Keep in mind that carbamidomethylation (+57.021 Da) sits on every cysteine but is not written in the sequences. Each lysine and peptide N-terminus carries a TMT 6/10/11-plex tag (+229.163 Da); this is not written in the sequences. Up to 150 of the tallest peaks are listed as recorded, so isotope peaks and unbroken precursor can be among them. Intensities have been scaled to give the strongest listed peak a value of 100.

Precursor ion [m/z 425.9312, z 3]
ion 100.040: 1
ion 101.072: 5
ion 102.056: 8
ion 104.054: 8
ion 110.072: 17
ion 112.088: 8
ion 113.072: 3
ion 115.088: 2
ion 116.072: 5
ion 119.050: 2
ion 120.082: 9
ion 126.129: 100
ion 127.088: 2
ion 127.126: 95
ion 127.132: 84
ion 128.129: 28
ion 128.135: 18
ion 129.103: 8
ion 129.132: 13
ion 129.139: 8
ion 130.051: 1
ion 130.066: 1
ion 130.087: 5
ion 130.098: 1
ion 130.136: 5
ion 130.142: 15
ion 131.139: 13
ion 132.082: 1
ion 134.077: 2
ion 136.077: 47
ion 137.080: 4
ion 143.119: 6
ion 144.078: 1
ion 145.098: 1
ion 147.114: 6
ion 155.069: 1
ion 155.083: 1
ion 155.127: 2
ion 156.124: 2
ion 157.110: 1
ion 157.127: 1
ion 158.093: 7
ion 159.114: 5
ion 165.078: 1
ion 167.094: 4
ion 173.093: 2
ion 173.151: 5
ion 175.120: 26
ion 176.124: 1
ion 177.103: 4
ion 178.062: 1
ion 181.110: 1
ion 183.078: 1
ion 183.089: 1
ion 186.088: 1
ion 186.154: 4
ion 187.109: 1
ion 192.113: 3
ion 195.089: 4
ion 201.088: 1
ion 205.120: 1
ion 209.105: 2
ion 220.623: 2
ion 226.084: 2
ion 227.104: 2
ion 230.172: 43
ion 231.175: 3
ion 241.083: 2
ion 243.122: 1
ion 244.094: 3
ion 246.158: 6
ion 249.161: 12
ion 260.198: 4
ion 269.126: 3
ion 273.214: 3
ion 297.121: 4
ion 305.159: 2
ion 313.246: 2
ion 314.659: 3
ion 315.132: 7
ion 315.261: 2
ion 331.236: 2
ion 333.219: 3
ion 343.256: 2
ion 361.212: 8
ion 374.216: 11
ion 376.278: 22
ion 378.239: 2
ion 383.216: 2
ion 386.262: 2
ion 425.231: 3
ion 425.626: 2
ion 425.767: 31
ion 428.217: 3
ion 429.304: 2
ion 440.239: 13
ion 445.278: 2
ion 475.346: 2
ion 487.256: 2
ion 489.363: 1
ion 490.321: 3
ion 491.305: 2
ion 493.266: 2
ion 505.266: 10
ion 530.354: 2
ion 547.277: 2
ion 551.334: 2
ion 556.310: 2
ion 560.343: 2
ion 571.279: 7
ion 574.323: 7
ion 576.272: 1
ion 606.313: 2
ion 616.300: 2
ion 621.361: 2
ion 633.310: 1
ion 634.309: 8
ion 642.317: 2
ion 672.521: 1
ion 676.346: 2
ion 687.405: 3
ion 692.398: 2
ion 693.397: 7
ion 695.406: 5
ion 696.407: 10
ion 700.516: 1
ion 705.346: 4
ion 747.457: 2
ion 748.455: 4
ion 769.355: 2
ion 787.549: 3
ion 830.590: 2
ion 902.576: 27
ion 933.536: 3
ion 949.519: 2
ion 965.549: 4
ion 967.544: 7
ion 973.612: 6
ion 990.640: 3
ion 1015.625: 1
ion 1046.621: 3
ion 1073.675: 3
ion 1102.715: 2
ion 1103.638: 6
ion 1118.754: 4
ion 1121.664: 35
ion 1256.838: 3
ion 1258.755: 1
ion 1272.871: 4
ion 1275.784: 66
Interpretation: LKSDAQR
Estimated probability: 85%
Other possibilities: n/a
Mass error: +0.4 ppm | Matched intensity: 53% | Bond coverage: 6 of 6 | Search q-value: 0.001 | Protein: Class I SAM-dependent RNA methyltransferase (H16_A3133, Q0K713) | Precursor neutral mass: 1274.772 Da
Explained peaks: 126.129 (reporter), 127.126 (reporter), 127.132 (reporter), 1275.784 (prec), 230.172 (whole tag), 128.129 (reporter), 902.576 (b4), 175.120 (y1), 128.135 (reporter), 130.142 (reporter), 131.139 (reporter), 129.132 (reporter), 374.216 (y3), 129.139 (reporter), 112.088 (imm(R-17)), 158.093 (y1-17), 973.612 (b5), 101.072 (imm(Q)), 130.136 (reporter), 231.175 (whole tag 13C), 787.549 (b3), 933.536 (y6), 343.256 (b1), 551.334 (b6(2+)), 315.261 (a1), 700.516 (b2), 157.110 (y1-18), 576.272 (y5), 672.521 (a2), 176.124 (y1 13C)

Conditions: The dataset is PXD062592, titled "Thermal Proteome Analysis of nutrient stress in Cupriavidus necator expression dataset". This one is from Cupriavidus necator H16. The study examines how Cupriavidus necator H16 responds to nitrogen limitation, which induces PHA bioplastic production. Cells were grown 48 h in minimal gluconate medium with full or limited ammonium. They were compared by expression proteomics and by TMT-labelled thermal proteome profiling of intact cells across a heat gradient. Conditions of this sample: strain: H16; material: cells. enzyme=trypsin. Acquisition was done on Q Exactive. Note that fragments of known charge are reported as if singly charged.